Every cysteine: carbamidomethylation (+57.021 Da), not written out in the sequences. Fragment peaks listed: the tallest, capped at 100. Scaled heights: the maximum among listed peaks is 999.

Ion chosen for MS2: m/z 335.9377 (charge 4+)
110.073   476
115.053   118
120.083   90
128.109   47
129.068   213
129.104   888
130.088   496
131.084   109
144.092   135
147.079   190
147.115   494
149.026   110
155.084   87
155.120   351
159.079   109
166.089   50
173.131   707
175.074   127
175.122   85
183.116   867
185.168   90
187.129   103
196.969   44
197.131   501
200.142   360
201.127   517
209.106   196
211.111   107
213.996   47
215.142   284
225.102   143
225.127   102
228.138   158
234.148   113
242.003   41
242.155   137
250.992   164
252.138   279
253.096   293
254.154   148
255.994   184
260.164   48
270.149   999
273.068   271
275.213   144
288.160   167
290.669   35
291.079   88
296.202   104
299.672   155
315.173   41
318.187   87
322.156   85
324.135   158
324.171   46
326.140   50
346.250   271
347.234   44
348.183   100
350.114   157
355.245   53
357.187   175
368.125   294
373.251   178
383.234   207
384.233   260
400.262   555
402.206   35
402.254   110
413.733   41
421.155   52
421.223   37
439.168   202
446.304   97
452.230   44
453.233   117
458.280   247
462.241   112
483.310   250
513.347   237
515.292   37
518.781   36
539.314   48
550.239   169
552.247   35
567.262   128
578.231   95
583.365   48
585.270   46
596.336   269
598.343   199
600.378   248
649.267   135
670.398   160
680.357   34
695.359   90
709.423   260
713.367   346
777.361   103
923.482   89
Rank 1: LSSLNLDDHAKK
Confidence: 99%
PTMs: none
Elemental formula: C57H97N17O20
Monoisotopic mass: 1339.7096 Da
Error: +9.0 ppm
Bond coverage: 9 of 11
Protein: Small ribosomal subunit protein mS35 (MRPS35, P82673)
Protein positions: 177-188
Identified fragments: 110.07 imm H, 129.10 y1-H2O, 130.09 y1-NH3, 147.12 y1, 173.13 a2, 183.12 b2-H2O, 201.13 b2, 242.16 y4^2+, 260.16 a3, 270.15 b3-H2O, 275.21 y2, 288.16 b3, 290.67 y5-H2O^2+, 299.67 y5^2+, 315.17 internal SLN, 324.14 internal DHA, 346.25 y3, 348.18 y6-H2O^2+, 357.19 y6^2+, 368.13 internal DDH, 383.23 b4-H2O, 402.21 internal SSLN, 413.73 y7^2+, 452.23 internal DHAK, 462.24 y8-NH3^2+, 483.31 y4, 515.29 b5, 518.78 y9-NH3^2+, 598.34 y5, 695.36 y6-H2O, 713.37 y6, 923.48 y8-NH3

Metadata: The material is from Homo sapiens. Protease used: trypsin. Fragmented by HCD.